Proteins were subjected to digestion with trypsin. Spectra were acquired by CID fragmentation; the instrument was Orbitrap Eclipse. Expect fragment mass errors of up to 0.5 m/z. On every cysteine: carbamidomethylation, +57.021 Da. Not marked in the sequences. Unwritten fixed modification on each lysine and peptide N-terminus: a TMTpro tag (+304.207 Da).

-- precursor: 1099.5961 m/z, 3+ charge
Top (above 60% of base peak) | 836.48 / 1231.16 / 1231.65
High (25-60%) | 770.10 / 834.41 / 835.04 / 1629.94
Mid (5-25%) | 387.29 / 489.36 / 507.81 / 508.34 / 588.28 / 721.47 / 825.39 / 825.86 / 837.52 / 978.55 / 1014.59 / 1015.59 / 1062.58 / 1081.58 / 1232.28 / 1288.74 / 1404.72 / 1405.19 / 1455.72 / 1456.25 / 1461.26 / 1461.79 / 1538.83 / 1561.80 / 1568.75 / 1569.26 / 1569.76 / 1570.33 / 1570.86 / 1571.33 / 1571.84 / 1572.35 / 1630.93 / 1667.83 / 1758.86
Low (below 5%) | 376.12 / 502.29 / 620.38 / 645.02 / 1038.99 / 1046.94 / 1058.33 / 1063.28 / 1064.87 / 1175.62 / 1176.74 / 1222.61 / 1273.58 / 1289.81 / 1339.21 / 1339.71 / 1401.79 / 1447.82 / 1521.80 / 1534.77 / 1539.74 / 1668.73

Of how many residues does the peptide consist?
28 residues.

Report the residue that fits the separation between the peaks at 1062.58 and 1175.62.
Observed difference: 113.04. Matching residue: leucine or isoleucine (L/I). Residue mass: 113.08.

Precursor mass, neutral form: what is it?
Evaluating 3 × (m/z − 1.00728) gives 3295.766 Da.

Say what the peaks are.
387.29: y3 | 502.29: y4 | 1014.59: y9 | 1538.83: y15 | 770.10: y15 2+ | 1667.83: y16 | 834.41: y16 2+ | 1231.65: y23 2+ | 1339.21: y25 2+ | 1404.72: y26 2+ | 1461.26: y27 2+ | 376.12: b1 | 489.36: b2 | 620.38: b3 | 836.48: b5 | 1062.58: b7 | 1175.62: b8 | 1401.79: b10 | 1629.94: b12 | 1758.86: b13 | 1456.25: b25 2+ | 1561.80: b27 2+ | 1521.80: y15-NH3 | 825.39: y16-H2O 2+ | 507.81: y9 2+ or y15-H2O 3+ | 837.52: b5 M+1 | 1015.59: y9 M+1 | 1176.74: b8 M+1 | 1539.74: y15 M+1 | 1630.93: b12 M+1 | 1668.73: y16 M+1

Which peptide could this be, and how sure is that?
- ALMTDPELLLLDEPAAGLDLGGREDLVR, confident, 99%

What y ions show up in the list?
y3, y4, y9, y15, y16, y23, y25, y26 and y27.

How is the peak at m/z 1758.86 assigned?
That peak, m/z 1758.86, is b13: the first 13 residues (ALMTDPELLLLDE), charge 1+.